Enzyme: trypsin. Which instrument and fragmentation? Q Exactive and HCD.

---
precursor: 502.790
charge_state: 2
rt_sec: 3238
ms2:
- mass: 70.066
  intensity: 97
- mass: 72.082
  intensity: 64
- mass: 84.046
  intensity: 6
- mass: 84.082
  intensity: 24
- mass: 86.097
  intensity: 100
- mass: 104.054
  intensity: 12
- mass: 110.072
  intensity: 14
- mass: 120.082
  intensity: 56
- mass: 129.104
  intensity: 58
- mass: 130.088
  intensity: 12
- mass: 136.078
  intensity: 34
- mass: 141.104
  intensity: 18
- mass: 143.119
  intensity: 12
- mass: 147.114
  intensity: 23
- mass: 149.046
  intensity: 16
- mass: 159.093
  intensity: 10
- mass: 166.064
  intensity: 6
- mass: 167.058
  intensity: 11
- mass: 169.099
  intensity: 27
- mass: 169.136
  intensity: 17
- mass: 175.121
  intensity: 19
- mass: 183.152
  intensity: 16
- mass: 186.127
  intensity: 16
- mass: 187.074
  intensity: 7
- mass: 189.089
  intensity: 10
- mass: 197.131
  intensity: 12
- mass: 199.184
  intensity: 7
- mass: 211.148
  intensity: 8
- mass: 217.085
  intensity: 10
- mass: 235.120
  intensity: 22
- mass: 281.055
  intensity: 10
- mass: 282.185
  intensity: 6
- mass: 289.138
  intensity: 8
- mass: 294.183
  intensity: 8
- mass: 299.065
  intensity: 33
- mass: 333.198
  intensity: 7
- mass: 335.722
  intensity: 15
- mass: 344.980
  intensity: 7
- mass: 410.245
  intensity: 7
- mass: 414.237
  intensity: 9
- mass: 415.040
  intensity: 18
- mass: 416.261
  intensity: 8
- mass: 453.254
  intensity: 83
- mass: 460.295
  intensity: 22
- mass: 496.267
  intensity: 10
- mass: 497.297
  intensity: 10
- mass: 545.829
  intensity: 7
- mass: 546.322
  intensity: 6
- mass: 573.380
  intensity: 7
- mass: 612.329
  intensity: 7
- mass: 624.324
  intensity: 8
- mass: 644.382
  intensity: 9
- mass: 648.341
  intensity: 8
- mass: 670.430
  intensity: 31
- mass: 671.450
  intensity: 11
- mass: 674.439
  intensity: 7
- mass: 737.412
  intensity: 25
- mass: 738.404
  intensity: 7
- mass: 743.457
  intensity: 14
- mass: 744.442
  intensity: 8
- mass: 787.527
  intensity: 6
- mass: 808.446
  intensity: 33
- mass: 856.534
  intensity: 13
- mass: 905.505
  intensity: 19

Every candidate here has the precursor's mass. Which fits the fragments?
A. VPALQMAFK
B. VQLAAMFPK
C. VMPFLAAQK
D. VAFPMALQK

A - VPALQMAFK.

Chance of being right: 99%
Peak assignments:
m/z 86.097: imm L/I
m/z 70.066: imm P
m/z 453.254: y8++
m/z 72.082: imm V
m/z 129.104: y1-H2O
m/z 120.082: imm F
m/z 808.446: y7
m/z 169.099: int. PA
m/z 737.412: y6
m/z 84.082: imm K-NH3
m/z 147.114: y1
m/z 905.505: y8
m/z 141.104: int. PA-CO
m/z 169.136: a2
m/z 130.088: y1-NH3
m/z 197.131: b2
m/z 104.054: imm M
m/z 496.267: y4
m/z 624.324: y5
m/z 294.183: y2
m/z 410.245: int. PALQ
m/z 282.185: int. PAL
m/z 84.046: imm Q-NH3